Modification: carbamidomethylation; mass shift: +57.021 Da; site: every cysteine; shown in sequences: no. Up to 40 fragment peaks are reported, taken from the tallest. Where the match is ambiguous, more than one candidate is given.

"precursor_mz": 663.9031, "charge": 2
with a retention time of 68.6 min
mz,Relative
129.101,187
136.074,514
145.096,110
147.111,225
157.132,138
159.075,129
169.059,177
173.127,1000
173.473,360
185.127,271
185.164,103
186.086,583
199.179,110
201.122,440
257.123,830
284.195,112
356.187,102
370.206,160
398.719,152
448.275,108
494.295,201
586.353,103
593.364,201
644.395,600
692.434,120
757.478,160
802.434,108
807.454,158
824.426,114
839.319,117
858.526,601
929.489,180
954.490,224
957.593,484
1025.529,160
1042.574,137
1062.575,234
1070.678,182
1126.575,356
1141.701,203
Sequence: GQALVTLPVTVTK
Probability correct: 0.99
Modified residues: none
Monoisotopic mass: 1325.7919 Da
Precursor error: -0.2 ppm
Matched intensity: 48%
Cleavages seen: 8 of 12
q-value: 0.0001
Precursor neutral mass: 1325.792 Da
Order not shown by the fragments: G1-Q2, P8-V9, T10-T12
Fragment annotation: 257.123 b3, 858.526 y8, 644.395 y6, 186.086 b2, 957.593 y9, 185.127 internal AL, 147.111 y1, 1141.701 y11, 129.101 y1-H2O, 1070.678 y10, 169.059 b2-NH3, 370.206 b4, 757.478 y7, 157.132 internal AL-CO, 284.195 internal ALV, 448.275 y4
Probable second peptide in the scan: TVTAM(ox)DVVYALK (2+, m/z 663.85): 201.122 b2, 494.295 y4, 593.364 y5, 692.434 y6, 807.454 y7, 954.490 y8, 1025.529 y9, 1126.575 y10

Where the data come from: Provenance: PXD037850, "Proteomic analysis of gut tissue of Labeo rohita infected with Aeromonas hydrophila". Sampled organism(s): Labeo rohita. The sample: material: intestine tissue; treatment: vehicle (PBS injection); time: 48 hours post infection. The peptides result from digestion with trypsin. Instrument used: Orbitrap Fusion. Fragmentation used: HCD.